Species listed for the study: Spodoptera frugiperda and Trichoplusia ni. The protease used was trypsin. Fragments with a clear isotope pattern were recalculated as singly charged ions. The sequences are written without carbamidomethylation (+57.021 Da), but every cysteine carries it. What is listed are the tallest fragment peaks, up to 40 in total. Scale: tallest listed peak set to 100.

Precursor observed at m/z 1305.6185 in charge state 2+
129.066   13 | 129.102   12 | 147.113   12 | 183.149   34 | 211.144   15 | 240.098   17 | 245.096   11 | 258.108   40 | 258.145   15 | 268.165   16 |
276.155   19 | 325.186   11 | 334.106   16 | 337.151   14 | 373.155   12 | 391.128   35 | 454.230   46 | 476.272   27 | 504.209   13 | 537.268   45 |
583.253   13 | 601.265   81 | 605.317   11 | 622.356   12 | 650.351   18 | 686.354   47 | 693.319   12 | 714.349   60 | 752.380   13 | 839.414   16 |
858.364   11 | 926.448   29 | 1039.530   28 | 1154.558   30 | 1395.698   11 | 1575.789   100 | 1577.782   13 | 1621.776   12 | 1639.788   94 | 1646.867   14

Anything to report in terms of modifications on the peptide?
Yes. Reportable: oxidation on M8 and oxidation on M11.

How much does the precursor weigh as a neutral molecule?
It comes to 2609.222 Da, via (m/z − 1.00728) × 2.

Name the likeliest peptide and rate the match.
EQPLGGEM[Oxidation]IPM[Oxidation]QLDLSSFESIEK - 99%

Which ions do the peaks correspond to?
147.113: y1 +K
276.155: y2 +E
476.272: y4 +SI
605.317: y5 +E
752.380: y6 +F
839.414: y7 +S
926.448: y8 +S
1039.530: y9 +L
1154.558: y10 +D
1395.698: y12 +QL
1639.788: y14 +PM[Oxidation]
258.108: b2 +EQ
858.364: b8
129.102: y1-H2O
258.145: y2-H2O
1575.789: y14-CH4SO
1621.776: y14-H2O
240.098: b2-H2O
337.151: b3-H2O
693.319: b7-H2O
268.165: int(PLG)
325.186: int(PLGG)
334.106: int(GEM[Oxidation])
373.155: int(PM[Oxidation]Q)
391.128: int(GGEM[Oxidation])
454.230: int(PLGGE)
504.209: int(M[Oxidation]QLD)
601.265: int(PM[Oxidation]QLD)
714.349: int(PM[Oxidation]QLDL)

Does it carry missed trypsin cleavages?
No site was missed.

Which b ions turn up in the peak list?
b2 and b8.